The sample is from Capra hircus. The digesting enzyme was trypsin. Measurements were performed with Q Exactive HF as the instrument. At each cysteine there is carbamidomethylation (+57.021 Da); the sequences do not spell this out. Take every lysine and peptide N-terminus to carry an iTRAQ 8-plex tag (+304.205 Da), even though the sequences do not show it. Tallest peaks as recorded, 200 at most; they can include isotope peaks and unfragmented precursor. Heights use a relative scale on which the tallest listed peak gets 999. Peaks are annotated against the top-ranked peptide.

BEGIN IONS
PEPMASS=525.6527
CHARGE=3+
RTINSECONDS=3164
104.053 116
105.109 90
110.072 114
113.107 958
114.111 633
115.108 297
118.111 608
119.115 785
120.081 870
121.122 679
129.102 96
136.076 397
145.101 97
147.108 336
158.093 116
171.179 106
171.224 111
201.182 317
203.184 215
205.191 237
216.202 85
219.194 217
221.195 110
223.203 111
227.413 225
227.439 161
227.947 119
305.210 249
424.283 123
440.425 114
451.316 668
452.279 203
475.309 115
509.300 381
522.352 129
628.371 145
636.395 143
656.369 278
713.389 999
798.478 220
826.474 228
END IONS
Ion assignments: 451.316 = y1 +K, 522.352 = y2 +A, 636.395 = y3 +N, 452.279 = b1 +F, 509.300 = b2 +G, 656.369 = b3 +F, 713.389 = b4 +G, 826.474 = b5 +L, 424.283 = a1, 628.371 = a3, 798.478 = a5, 305.210 = tag ion, 113.107 = tag reporter, 114.111 = tag reporter, 115.108 = tag reporter, 118.111 = tag reporter, 119.115 = tag reporter, 121.122 = tag reporter
Proposed sequence: FGFGLLNAK (99%)
Mass error: -5.0 ppm
Share of listed intensity explained: 63%
Cleavages seen: 8 of 8
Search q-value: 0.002